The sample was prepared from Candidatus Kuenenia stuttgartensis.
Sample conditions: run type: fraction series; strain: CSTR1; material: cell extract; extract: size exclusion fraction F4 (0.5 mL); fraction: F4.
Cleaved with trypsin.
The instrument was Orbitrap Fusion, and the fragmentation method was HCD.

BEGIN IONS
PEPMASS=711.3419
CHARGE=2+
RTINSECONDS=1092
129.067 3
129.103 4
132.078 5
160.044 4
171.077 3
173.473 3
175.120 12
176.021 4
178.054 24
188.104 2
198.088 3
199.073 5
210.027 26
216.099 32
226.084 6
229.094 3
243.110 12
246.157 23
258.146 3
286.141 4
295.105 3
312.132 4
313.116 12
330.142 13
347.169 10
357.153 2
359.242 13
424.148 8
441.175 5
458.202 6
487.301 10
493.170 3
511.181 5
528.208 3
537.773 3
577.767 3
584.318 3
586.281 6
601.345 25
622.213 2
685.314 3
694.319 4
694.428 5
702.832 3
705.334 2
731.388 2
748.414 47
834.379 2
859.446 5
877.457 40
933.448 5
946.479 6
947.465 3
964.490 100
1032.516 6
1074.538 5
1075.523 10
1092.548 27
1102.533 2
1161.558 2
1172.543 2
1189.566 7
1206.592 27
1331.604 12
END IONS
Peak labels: y1+ = 175.120, a2+ = 188.104, b2-H2O+ = 198.088, b2-NH3+ = 199.073, b2+ = 216.099, int(NN) = 229.094, int(NQ) = 243.110, y2+ = 246.157, b3-H2O+ = 312.132, b3-NH3+ = 313.116, b3+ = 330.142, int(NNQ) = 357.153, y3+ = 359.242, b4-NH3+ = 441.175, b4+ = 458.202, y4+ = 487.301, b5-NH3+ = 528.208, y9-H2O++ = 537.773, y5-NH3+ = 584.318, y5+ = 601.345, parent-NH3++ = 702.832, y6-NH3+ = 731.388, y6+ = 748.414, y7-H2O+ = 859.446, y7+ = 877.457, y8-H2O+ = 946.479, y8-NH3+ = 947.465, y8+ = 964.490, y9-H2O+ = 1074.538, y9-NH3+ = 1075.523, y9+ = 1092.548, y10-NH3+ = 1189.566, y10+ = 1206.592
Top candidate: TNNQSEFNQIAR (0.99)
Elemental formula: C58H92N20O22; Calculated monoisotopic mass: 1420.6695 Da; Precursor mass error: -0.2 ppm; Backbone bonds with an ion: 10 of 11; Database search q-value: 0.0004; Protein: Glycogen branching enzyme, GH-57-type, archaeal (KsCSTR_42140, Q1PXF9); Residues: 97-108; Protein's organism: Kuenenia stuttgartiensis; Precursor neutral mass: 1420.669 Da; Residues whose order the peaks leave open: T1-N2